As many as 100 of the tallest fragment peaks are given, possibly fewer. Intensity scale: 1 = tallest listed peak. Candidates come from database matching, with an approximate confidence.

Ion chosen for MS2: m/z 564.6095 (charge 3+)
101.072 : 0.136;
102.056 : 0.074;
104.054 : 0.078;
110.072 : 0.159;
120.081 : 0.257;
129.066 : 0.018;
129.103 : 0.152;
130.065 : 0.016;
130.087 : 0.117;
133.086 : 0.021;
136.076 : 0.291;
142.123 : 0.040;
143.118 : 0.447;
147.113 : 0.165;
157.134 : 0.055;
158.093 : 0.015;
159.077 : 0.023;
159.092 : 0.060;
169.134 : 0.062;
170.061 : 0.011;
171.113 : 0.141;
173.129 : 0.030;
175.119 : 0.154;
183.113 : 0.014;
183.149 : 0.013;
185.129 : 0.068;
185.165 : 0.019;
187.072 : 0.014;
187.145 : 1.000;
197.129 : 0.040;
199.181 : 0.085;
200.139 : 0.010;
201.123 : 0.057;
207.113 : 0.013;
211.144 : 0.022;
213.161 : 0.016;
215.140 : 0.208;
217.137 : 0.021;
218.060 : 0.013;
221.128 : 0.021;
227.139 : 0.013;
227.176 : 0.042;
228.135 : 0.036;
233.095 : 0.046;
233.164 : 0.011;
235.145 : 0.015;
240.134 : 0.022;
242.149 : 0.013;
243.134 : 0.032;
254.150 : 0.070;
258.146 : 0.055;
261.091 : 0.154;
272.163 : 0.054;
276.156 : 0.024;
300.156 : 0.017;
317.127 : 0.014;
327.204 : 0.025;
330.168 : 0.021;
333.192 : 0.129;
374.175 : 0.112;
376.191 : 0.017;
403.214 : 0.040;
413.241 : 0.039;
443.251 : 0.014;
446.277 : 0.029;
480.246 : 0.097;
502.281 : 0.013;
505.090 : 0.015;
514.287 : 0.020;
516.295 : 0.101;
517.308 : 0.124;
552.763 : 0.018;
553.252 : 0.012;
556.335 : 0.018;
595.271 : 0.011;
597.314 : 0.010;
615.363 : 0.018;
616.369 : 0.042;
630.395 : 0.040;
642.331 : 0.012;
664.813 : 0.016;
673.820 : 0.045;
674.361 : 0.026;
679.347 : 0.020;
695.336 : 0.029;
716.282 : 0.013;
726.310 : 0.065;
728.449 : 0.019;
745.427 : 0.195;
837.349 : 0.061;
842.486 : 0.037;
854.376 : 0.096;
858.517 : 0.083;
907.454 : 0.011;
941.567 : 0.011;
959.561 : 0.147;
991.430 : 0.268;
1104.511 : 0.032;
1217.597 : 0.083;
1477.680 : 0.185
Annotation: 147.113 -> y1, 276.156 -> y2, 480.246 -> y4, 595.271 -> y5, 726.310 -> y6, 854.376 -> y7, 991.430 -> y8, 1104.511 -> y9, 552.763 -> y9^2+, 1217.597 -> y10, 673.820 -> y11^2+, 1477.680 -> y12, 215.140 -> b2, 129.103 -> y1-H2O, 130.087 -> y1-NH3, 258.146 -> y2-H2O, 837.349 -> y7-NH3, 664.813 -> y11-H2O^2+, 197.129 -> b2-H2O, 187.145 -> a2, 199.181 -> internal LL-CO, 227.176 -> internal LL, 233.095 -> internal ME-CO, 243.134 -> internal EL, 261.091 -> internal ME, 374.175 -> internal LME, 101.072 -> immonium Q, 102.056 -> immonium E, 104.054 -> immonium M, 110.072 -> immonium H, 120.081 -> immonium F
Peptide: TLMELLHQMDGFEK, 0.99
Modifications: none; Formula: C74H118N18O23S2; Monoisotopic mass: 1690.8059 Da; Mass error: +0.5 ppm; Share of listed intensity explained: 54%; Cleavages seen: 11 of 13; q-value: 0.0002; Protein: Protease regulatory ATPase subunit 4 (Tb10.70.3930, Q38BP7)

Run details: Sample from Trypanosoma brucei. Digestion of the proteins employed trypsin. Spectra from Q Exactive. Processing: isotope clusters collapsed and converted to charge 1; other peaks left as measured.